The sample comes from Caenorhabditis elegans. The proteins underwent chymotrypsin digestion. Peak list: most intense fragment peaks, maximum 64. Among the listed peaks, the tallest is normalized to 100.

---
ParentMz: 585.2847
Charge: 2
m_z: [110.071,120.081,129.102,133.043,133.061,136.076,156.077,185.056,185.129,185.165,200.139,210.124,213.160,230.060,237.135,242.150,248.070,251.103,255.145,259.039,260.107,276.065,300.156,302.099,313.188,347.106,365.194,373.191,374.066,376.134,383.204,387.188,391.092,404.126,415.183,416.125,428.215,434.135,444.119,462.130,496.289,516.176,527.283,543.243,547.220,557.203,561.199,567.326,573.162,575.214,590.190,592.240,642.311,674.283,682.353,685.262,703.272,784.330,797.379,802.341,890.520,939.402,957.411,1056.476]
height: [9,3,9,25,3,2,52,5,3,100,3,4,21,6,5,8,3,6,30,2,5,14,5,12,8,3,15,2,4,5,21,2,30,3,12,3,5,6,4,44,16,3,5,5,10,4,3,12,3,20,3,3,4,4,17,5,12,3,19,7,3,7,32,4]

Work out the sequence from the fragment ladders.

Precursor m/z = 585.2847, charge = 2+, neutral mass = 1168.555 Da.

Reading from the C-terminal end, the y series starts at water plus a proton (19.018):
y1 156.077: +137.059 = H
y2 255.145: +99.068 = V
y3 383.204: +128.059 = Q
y4 496.289: +113.085 = L/I
y5 567.326: +71.037 = A
y6 682.353: +115.027 = D
y7 797.379: +115.026 = D
y8 957.411: +160.032 = C(+57.02)
y9 1056.476: +99.065 = V
End of the y ladder to MH+: 113.09 = L/I

Beginning at a proton (1.007), read the b ions from the N-terminus:
b2 213.160: +212.153 = a gap consistent with L/I + V
b3 373.191: +160.031 = C(+57.02)
b? 674.283: +301.092 = a gap consistent with D + W

The peptide matched here is LVC[+57.0215]DDAIQVH; its mass is calculated as 1168.555 Da. The mass differences alone cannot distinguish L from I.

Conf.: 99%
Assigned peaks: imm(H) at 110.071, imm(C(cam)) at 133.043, y1 at 156.077, int(AI) at 185.129, a2 at 185.165, b2 at 213.160, y2-H2O at 237.135, int(IQ) at 242.150, int(C[+57.0215]D-CO) at 248.070, y2 at 255.145, int(VC[+57.0215]) at 260.107, int(C[+57.0215]D) at 276.065, int(DAI) at 300.156, int(DDA) at 302.099, int(AIQ) at 313.188, y3-H2O at 365.194, b3 at 373.191, y3 at 383.204, int(C[+57.0215]DD) at 391.092, int(DDAI) at 415.183, int(DAIQ) at 428.215, int(C[+57.0215]DDA) at 462.130, y4 at 496.289, y5 at 567.326, b6 at 674.283, y6 at 682.353, y7 at 797.379, y8-H2O at 939.402, y8 at 957.411, y9 at 1056.476